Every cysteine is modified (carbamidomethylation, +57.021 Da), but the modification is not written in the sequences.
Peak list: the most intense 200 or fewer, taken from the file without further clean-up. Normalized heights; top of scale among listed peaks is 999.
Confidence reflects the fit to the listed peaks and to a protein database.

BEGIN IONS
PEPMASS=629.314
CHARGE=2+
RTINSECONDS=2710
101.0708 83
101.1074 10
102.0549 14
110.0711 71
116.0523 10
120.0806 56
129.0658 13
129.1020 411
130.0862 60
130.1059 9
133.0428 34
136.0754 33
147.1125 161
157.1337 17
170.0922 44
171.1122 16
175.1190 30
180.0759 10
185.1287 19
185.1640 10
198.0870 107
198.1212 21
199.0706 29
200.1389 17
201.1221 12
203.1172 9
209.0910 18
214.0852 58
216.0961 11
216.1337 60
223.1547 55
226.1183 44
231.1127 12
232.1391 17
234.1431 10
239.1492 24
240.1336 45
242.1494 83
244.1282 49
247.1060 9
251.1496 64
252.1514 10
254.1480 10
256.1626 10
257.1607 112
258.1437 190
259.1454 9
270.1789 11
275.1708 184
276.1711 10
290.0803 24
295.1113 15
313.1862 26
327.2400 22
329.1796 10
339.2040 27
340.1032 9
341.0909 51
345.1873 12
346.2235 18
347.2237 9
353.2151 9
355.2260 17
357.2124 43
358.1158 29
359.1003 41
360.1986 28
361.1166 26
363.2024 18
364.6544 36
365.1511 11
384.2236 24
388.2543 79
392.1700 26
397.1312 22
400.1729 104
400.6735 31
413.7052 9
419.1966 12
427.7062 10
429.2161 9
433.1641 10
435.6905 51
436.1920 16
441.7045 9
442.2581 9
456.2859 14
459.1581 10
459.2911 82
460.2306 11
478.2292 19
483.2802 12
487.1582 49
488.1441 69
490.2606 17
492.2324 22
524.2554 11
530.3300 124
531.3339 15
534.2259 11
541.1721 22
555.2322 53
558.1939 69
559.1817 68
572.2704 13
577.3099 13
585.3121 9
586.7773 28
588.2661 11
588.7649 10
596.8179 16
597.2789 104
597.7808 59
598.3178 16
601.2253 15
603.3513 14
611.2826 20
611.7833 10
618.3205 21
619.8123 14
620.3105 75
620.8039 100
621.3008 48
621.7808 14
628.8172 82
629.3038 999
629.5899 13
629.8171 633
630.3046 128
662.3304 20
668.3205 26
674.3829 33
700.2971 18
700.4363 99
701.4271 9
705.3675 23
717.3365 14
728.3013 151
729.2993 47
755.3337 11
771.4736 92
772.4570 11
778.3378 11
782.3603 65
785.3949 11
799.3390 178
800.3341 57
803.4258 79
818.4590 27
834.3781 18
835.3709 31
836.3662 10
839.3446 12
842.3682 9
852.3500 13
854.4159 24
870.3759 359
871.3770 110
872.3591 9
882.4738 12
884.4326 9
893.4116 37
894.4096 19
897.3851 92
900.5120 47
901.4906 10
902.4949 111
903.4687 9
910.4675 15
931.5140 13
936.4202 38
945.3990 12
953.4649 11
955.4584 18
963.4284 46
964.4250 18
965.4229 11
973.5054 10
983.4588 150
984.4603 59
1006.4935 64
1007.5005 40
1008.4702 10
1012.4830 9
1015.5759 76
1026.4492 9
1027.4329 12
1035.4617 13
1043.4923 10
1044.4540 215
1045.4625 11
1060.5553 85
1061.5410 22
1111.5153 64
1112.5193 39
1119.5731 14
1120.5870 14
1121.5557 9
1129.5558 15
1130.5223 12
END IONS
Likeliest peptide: QS(-18.01)CEAAVAAIQK (85%)
Monoisotopic mass: 1256.6183 Da; Explained intensity: 41%; Bond coverage: 10 of 11; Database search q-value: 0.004; Precursor neutral mass: 1256.613 Da; Order not fixed by the main ion series: A6-V7
Peaks accounted for: {"147.1125": "y1 +K", "275.1708": "y2 +Q", "388.2543": "y3 +I", "459.2911": "y4 +A", "530.3300": "y5 +A", "700.4363": "y7 +AV", "771.4736": "y8 +A", "900.5120": "y9 +E", "1129.5558": "y11 +S(-18.01)C", "198.0870": "b2 +QS(-18.01)", "358.1158": "b3 +C", "487.1582": "b4 +E", "558.1939": "b5 +A", "728.3013": "b7 +AV", "799.3390": "b8 +A", "870.3759": "b9 +A", "983.4588": "b10 +I", "1111.5153": "b11 +Q", "129.1020": "y1-H2O", "130.0862": "y1-NH3", "257.1607": "y2-H2O", "258.1437": "y2-NH3", "180.0759": "b2-H2O", "340.1032": "b3-H2O", "341.0909": "b3-NH3", "541.1721": "b5-NH3", "101.0708": "a1", "170.0922": "a2", "955.4584": "a10", "620.3105": "prec-H2O²⁺", "620.8039": "prec-NH3²⁺", "157.1337": "int. AI-CO", "171.1122": "int. AV", "185.1287": "int. AI", "242.1494": "int. IQ", "256.1626": "int. AAI", "290.0803": "int. CE", "313.1862": "int. AIQ", "359.1003": "int. S(-18.01)CE", "361.1166": "int. CEA", "384.2236": "int. AAIQ", "101.1074": "imm K", "102.0549": "imm E", "133.0428": "imm C(cam)", "130.1059": "y1-H2O 13C", "259.1454": "y2-NH3 13C", "276.1711": "y2 13C", "531.3339": "y5 13C", "621.3008": "prec-NH3²⁺ 13C", "729.2993": "b7 13C", "871.3770": "b9 13C", "984.4603": "b10 13C", "1112.5193": "b11 13C"}

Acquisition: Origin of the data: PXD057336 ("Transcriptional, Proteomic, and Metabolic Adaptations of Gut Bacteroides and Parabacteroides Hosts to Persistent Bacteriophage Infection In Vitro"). Peptides were produced with trypsin as the protease. Fragmentation was carried out by HCD, with Orbitrap Exploris 480 as the instrument.